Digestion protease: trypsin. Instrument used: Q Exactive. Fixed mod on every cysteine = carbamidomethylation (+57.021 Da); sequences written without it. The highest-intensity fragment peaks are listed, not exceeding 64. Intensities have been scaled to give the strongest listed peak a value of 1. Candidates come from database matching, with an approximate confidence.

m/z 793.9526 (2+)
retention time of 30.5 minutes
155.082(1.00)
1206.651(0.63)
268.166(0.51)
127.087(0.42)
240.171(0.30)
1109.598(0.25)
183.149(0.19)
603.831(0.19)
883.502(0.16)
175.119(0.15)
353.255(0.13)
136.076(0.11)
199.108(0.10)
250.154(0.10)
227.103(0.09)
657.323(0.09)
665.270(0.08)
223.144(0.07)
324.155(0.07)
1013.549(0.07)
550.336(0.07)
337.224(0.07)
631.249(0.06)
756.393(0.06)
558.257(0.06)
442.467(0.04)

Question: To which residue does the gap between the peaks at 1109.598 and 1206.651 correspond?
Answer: Gap of 97.053 observed, consistent with residue mass 97.053 for proline (P).

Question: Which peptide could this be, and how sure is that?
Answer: {"GPILPPESFVVLYR": "almost certain, 99%"}

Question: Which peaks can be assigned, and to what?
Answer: 175.12: y1 +R | 550.34: y4 +VLY | 883.50: y7 +SFV | 1109.60: y9 +PE | 1206.65: y10 +P | 603.83: y10++ | 155.08: b2 +GP | 268.17: b3 +I | 250.15: b3-H2O | 127.09: a2 | 240.17: a3 | 199.11: int(PE-CO) | 227.10: int(PE) | 324.16: int(PPE) | 558.26: int(PPESF) | 657.32: int(PPESFV) | 136.08: imm Y

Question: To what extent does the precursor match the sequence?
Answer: A theoretical m/z of 793.9507 puts the error at +2.4 ppm.

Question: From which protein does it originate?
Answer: Procollagen C-endopeptidase enhancer 1 (Pcolce, Q61398), residues 432 to 445.

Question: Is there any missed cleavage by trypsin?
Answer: Count: 0.